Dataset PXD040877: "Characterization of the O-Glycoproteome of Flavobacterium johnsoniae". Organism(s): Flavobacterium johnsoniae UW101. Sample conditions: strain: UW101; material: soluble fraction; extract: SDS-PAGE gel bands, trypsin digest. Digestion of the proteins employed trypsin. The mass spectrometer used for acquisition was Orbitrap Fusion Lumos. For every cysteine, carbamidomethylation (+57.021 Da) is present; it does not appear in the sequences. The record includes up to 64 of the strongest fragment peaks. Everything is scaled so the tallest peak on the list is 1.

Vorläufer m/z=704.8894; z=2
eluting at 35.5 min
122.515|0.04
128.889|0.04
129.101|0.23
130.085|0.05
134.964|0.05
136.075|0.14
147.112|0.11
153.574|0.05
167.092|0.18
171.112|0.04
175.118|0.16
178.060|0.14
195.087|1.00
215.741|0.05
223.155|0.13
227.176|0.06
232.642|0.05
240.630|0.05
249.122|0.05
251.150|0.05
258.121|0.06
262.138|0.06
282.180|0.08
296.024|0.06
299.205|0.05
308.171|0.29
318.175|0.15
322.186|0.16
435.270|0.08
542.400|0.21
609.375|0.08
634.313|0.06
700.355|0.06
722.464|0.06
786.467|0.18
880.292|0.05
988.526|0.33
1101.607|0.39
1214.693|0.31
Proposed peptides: unidentified
Observed mass: 1407.764 Da